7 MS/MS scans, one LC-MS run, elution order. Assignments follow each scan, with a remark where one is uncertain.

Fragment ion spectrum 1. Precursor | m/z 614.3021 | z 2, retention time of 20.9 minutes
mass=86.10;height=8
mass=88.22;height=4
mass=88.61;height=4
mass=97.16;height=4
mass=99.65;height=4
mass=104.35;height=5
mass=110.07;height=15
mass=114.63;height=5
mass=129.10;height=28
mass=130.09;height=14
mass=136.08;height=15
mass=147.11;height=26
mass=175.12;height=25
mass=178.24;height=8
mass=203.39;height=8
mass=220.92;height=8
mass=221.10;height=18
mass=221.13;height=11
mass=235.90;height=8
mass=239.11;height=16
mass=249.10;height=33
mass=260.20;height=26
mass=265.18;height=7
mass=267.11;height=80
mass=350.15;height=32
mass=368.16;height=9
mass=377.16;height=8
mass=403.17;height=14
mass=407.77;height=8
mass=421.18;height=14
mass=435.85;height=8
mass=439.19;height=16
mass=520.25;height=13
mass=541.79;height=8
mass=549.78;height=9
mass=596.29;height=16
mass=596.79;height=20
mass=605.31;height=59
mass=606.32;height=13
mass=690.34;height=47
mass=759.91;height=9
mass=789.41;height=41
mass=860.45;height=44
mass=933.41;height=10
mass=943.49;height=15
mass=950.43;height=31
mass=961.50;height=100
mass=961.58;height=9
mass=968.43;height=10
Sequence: EHTAVSEEVAR (99%)
Precursor mass error: +0.4 ppm
Matched intensity: 54%
Interpreted peaks: 961.50 = y9 | 267.11 = b2 | 690.34 = y6 | 860.45 = y8 | 789.41 = y7 | 249.10 = b2-H2O | 350.15 = b3-H2O | 175.12 = y1 | 239.11 = a2 | 439.19 = b4 | 110.07 = H immonium | 943.49 = y9-H2O | 421.18 = b4-H2O | 520.25 = b5-H2O | 549.78 = y10^2 | 368.16 = b3

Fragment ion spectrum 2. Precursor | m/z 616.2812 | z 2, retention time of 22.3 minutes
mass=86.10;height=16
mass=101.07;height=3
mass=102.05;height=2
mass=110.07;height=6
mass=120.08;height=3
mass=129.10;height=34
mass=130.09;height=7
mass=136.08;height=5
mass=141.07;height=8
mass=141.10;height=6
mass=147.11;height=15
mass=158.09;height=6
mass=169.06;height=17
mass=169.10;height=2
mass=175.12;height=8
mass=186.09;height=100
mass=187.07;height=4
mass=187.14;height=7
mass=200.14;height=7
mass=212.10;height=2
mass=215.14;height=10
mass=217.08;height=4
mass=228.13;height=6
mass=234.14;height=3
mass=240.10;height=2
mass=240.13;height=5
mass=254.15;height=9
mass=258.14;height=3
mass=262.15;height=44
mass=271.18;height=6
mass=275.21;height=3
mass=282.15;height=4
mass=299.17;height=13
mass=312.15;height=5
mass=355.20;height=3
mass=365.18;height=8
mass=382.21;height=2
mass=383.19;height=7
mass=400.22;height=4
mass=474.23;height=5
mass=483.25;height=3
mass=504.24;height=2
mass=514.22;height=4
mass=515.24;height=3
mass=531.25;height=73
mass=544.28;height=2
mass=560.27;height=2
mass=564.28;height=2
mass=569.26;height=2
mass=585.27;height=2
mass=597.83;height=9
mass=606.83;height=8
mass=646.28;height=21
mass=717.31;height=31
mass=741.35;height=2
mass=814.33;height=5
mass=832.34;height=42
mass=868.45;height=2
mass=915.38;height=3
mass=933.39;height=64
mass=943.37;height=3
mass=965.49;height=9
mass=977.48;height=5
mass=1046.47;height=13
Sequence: ANITDADGPDSR (99%)
Precursor mass error: +0.2 ppm
Matched intensity: 73%
Source protein: Outer membrane protein beta-barrel domain-containing protein (CTM62_11425, A0A2D3L9X3)
Interpreted peaks: 186.09 = b2 | 531.25 = y5 | 933.39 = y9 | 262.15 = y2 | 832.34 = y8 | 717.31 = y7 | 646.28 = y6 | 169.06 = b2-NH3 | 86.10 = L/I immonium | 1046.47 = y10 | 299.17 = b3 | 215.14 = IT internal | 175.12 = y1 | 200.14 = NI-CO internal | 383.19 = b4-NH3 | 187.14 = IT-CO internal | 271.18 = a3 | 158.09 = a2 | 228.13 = NI internal | 474.23 = y4 | 814.33 = y8-H2O | 400.22 = b4 | 514.22 = y5-NH3 | 187.07 = DA internal | 282.15 = b3-NH3 | 217.08 = TD internal | 915.38 = y9-H2O | 382.21 = b4-H2O | 569.26 = b6-NH3

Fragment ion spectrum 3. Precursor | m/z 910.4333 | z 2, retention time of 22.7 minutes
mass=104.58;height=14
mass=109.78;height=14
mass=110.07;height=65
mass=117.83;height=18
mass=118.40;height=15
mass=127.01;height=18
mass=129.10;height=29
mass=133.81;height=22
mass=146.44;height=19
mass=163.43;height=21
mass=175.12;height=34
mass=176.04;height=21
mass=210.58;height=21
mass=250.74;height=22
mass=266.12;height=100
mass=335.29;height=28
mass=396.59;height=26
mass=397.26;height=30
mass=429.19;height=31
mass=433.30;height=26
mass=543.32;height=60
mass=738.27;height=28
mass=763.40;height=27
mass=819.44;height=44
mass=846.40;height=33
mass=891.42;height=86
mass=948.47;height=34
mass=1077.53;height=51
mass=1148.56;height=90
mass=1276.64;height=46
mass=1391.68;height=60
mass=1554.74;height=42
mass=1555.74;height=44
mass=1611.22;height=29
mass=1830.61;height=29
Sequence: AGHYDKAEEFEPE(+14.02)KR (85%)
Precursor mass error: -0.9 ppm
Matched intensity: 57%
Interpreted peaks: 266.12 = b3 | 1148.56 = y9 | 110.07 = H immonium | 1391.68 = y11 | 543.32 = y4 | 1077.53 = y8 | 1276.64 = y10 | 1555.74 = y12 13C | 819.44 = y6 | 1554.74 = y12 | 175.12 = y1 | 948.47 = y7 | 846.40 = y13^2 | 429.19 = b4

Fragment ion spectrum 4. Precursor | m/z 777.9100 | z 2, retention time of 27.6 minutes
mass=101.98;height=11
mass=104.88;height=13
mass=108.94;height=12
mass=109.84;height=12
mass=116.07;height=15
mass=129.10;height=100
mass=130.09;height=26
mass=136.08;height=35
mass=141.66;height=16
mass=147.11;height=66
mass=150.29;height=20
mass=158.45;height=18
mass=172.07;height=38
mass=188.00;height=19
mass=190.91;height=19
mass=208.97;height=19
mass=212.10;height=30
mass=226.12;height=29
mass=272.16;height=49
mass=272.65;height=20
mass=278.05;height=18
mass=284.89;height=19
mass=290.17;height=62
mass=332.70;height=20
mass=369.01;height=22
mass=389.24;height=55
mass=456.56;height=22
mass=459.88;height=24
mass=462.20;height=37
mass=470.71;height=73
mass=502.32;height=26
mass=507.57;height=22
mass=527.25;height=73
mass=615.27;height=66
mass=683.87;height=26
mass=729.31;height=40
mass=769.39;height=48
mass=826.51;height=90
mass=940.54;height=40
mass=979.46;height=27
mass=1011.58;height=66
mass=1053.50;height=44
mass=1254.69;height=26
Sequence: NGEDKANPNLIVE(+14.02)K (90%)
Precursor mass error: +0.3 ppm
Matched intensity: 70%
Source protein: ATP synthase subunit a (atpB, A0A2D3L3Z4)
Interpreted peaks: 129.10 = y1-H2O | 826.51 = y7 | 527.25 = b10^2 | 470.71 = b9^2 | 615.27 = b6 | 1011.58 = y9 | 147.11 = y1 | 290.17 = y2 | 389.24 = y3 | 272.16 = y2-H2O | 769.39 = prec-NH3^2 | 1053.50 = b10 | 729.31 = b7 | 940.54 = y8 | 172.07 = b2 | 462.20 = b9-NH3^2 | 212.10 = NP internal | 502.32 = y4 | 683.87 = y12-NH3^2 | 130.09 = y1-NH3

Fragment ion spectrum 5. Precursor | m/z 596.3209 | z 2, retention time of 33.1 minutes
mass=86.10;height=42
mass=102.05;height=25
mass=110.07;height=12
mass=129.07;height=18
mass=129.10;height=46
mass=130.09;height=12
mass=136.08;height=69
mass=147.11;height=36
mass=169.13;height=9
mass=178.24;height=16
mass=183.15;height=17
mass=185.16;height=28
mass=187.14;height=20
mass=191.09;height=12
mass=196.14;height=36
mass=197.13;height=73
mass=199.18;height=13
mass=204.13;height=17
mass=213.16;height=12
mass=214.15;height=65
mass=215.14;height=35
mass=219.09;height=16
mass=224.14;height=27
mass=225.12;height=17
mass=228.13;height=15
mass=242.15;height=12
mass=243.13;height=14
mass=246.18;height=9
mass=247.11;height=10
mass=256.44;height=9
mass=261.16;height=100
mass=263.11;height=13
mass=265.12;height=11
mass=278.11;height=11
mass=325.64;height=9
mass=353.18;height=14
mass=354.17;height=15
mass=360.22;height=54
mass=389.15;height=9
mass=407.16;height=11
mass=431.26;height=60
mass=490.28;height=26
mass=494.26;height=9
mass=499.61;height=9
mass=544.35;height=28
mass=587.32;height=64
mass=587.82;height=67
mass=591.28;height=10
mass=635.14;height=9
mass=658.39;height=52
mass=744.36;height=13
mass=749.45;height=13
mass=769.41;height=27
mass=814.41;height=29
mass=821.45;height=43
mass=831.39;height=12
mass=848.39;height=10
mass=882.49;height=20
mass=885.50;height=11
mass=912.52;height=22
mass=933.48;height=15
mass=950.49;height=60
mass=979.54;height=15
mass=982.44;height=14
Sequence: QIEYNLAVGGK (99%)
Precursor mass error: -1.9 ppm
Matched intensity: 65%
Interpreted peaks: 261.16 = y3 | 136.08 = Y immonium | 587.82 = prec-H2O^2 13C | 214.15 = a2 | 587.32 = prec-H2O^2 | 950.49 = y9 | 431.26 = y5 | 360.22 = y4 | 658.39 = y7 | 129.10 = y1-H2O | 821.45 = y8 | 86.10 = L/I immonium | 147.11 = y1 | 215.14 = IE-CO internal | 814.41 = b7-H2O | 544.35 = y6 | 224.14 = b2-H2O | 102.05 = E immonium | 204.13 = y2 | 225.12 = b2-NH3 | 228.13 = NL internal | 354.17 = b3-NH3 | 243.13 = IE internal | 353.18 = b3-H2O | 744.36 = b6-NH3 | 130.09 = y1-NH3 | 242.15 = b2 | 278.11 = YN internal | 407.16 = EYN internal | 389.15 = EYN-H2O internal

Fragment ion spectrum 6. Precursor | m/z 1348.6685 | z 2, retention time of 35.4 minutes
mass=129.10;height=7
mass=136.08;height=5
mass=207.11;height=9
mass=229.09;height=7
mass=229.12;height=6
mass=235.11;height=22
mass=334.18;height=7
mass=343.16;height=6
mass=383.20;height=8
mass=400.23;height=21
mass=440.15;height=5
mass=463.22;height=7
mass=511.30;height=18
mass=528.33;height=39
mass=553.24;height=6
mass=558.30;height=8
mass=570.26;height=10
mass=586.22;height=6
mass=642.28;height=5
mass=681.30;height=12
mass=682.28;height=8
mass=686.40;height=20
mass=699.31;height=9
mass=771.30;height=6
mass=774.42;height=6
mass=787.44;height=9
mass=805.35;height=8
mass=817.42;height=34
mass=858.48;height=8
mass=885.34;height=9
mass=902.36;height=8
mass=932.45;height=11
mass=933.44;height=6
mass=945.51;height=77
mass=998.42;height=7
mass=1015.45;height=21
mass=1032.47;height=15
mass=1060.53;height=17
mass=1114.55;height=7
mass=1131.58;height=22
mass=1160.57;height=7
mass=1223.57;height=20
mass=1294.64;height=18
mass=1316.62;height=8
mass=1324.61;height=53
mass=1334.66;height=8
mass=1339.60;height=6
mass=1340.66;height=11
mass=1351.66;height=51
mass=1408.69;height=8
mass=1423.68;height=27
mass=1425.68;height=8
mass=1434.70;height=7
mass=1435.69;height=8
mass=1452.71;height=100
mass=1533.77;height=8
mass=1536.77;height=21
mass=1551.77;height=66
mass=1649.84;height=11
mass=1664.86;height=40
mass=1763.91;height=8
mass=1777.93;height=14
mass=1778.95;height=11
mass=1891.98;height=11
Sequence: none found

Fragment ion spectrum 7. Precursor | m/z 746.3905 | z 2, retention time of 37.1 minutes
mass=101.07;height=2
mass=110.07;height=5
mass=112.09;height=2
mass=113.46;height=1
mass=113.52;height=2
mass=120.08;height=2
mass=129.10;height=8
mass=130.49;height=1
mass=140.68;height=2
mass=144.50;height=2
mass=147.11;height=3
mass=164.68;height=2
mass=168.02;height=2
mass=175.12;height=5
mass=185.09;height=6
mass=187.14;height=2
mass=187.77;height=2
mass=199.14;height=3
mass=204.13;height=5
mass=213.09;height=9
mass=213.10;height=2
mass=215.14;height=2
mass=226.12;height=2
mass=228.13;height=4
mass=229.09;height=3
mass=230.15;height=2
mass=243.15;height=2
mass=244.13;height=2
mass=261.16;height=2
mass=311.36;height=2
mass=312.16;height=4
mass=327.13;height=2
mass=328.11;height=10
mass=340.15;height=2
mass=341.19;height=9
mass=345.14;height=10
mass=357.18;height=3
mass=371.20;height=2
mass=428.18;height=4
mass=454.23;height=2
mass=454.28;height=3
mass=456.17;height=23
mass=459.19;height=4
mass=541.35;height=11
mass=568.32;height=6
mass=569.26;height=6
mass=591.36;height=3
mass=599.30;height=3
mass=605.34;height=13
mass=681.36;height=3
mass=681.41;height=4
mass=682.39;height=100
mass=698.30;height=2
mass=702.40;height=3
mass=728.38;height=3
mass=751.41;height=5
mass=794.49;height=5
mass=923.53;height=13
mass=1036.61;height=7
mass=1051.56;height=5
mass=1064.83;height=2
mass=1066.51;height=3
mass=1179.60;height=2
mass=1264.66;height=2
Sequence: (+26.02)-ADDQIEIINIHGK (90%)
Precursor mass error: -4.3 ppm
Matched intensity: 35%
Interpreted peaks: 456.17 = b4 | 923.53 = y8 | 328.11 = b3 | 341.19 = y3 | 213.09 = b2 | 129.10 = y1-H2O | 1036.61 = y9 | 569.26 = b5 | 568.32 = y5 | 185.09 = a2 | 794.49 = y7 | 110.07 = H immonium | 204.13 = y2 | 428.18 = a4 | 454.28 = y4 | 357.18 = DQI internal | 147.11 = y1 | 698.30 = b6 | 101.07 = Q immonium | 371.20 = QIE internal

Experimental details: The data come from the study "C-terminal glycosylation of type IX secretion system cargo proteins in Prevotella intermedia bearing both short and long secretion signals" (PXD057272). Sample organism: Prevotella intermedia ATCC 25611 = DSM 20706. The sample: strain: ATCC 25611; medium: brain-heart infusion and tryptic soy broth with hemin, vitamin K and cysteine; time: 24 h growth. The protease here was trypsin. Analysis was carried out on Orbitrap Fusion Lumos.